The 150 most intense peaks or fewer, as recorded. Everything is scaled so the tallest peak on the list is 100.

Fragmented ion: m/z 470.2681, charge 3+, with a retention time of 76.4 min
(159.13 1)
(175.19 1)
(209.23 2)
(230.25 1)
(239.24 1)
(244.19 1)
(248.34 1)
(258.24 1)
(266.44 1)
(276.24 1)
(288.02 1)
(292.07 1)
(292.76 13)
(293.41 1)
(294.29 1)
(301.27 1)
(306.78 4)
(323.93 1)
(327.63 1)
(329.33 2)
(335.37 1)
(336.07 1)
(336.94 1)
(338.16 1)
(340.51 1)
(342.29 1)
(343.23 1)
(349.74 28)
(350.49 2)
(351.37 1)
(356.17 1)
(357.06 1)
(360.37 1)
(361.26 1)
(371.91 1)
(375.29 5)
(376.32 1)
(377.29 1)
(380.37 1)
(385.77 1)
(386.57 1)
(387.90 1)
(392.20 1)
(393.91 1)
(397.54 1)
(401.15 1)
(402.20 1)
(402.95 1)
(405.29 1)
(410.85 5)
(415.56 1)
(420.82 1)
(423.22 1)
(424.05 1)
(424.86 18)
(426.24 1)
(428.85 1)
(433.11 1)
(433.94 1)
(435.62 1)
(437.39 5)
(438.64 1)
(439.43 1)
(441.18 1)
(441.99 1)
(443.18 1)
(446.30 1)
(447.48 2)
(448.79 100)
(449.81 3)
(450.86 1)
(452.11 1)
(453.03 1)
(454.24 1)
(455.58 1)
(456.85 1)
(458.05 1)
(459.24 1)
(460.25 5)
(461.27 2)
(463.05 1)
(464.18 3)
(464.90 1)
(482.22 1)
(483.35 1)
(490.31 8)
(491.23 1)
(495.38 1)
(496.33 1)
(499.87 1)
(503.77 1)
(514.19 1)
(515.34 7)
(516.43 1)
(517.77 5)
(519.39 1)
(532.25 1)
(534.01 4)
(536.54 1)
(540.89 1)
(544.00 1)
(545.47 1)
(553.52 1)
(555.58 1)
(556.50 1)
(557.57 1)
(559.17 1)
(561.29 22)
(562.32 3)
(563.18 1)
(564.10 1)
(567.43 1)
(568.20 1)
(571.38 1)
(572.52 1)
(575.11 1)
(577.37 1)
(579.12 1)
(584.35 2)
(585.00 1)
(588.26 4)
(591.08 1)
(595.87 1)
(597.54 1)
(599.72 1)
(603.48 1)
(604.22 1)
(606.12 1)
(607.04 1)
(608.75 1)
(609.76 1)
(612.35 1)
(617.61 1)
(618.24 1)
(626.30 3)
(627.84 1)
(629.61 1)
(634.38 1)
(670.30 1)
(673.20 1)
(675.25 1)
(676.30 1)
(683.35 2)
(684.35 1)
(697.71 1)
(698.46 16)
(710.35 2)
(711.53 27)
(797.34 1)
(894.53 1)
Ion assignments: 349.74 y6²⁺; 711.53 b4; 561.29 y5; 424.86 b5²⁺; 698.46 y6; 490.31 y4; 515.34 b2; 460.25 b6²⁺; 517.77 b7²⁺; 375.29 y3; 306.78 b3²⁺; 562.32 y5 13C; 329.33 b1; 516.43 b2 13C; 491.23 y4 13C; 376.32 y3 13C
Possible identities: {"(+229.16)-VWPVHADVTR": 0.99}
Mods: a TMT 6/10/11-plex tag on the N-terminus
Molecular formula: C62[13C]4H102N17[15N]O16
Calculated mass: 1407.7826 Da
Mass error: -0.1 ppm
Intensity explained: 42%
Bonds covered: 7 of 9
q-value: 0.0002
Precursor neutral mass: 1407.782 Da

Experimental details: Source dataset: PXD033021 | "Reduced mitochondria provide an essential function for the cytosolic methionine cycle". Organism(s): Paratrimastix pyriformis. Experimental condition: material: cells; tmt channels: differential centrifugation subcellular fractions (LOPIT). Digestion of the proteins employed trypsin. These are CID spectra acquired on Orbitrap Fusion. Fragment m/z values are accurate only to about 0.5.